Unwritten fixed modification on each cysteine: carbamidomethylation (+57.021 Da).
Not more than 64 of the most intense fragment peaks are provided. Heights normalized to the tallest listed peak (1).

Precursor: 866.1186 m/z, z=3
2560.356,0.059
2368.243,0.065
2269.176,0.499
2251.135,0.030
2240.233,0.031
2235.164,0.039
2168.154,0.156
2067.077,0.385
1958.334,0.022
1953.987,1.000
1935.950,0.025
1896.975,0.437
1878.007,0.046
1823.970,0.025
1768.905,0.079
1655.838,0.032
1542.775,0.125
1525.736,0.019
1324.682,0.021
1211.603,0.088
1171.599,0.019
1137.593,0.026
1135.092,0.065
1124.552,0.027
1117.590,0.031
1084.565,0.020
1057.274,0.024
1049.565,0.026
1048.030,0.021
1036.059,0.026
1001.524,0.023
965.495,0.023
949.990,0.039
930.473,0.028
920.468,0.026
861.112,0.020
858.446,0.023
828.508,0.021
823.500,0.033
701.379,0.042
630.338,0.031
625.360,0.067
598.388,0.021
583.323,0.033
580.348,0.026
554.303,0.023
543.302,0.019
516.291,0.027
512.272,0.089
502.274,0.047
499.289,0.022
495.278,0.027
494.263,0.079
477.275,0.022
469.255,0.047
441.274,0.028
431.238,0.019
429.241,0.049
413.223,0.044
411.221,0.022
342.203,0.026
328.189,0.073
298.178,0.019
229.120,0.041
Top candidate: DLVTTLGGALLW[Dioxidation]LSGHAGTQAQGAAR
Certainty: fairly confident, 90%
Could also be: none in contention
Elemental formula: C112H182N34O37; Calculated monoisotopic mass: 2595.3405 Da; From protein: Thymidine phosphorylase (TYMP, P19971); Residues: 304-329
Peak assignments: 1953.99 = y20 | 2269.18 = y23 | 1896.98 = y19 | 2067.08 = y21 | 2168.15 = y22 | 512.27 = b5-H2O | 1211.60 = y13 | 1768.91 = y17 | 328.19 = b3 | 625.36 = b6-H2O | 1135.09 = y23^2 | 2368.24 = y24 | 429.24 = b4 | 502.27 = y5 | 1878.01 = b19-H2O | 701.38 = y7 | 229.12 = b2 | 1655.84 = y16 | 2251.14 = y23-H2O | 930.47 = y10 | 1124.55 = y12 | 920.47 = y18^2 | 1935.95 = y20-H2O | 411.22 = b4-H2O | 1048.03 = b21^2 | 1324.68 = y14 | 1084.57 = y22^2 | 1525.74 = y15-NH3

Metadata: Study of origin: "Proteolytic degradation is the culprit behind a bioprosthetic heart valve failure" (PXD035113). This one is from Homo sapiens. Digestion: trypsin. MS instrument: maXis.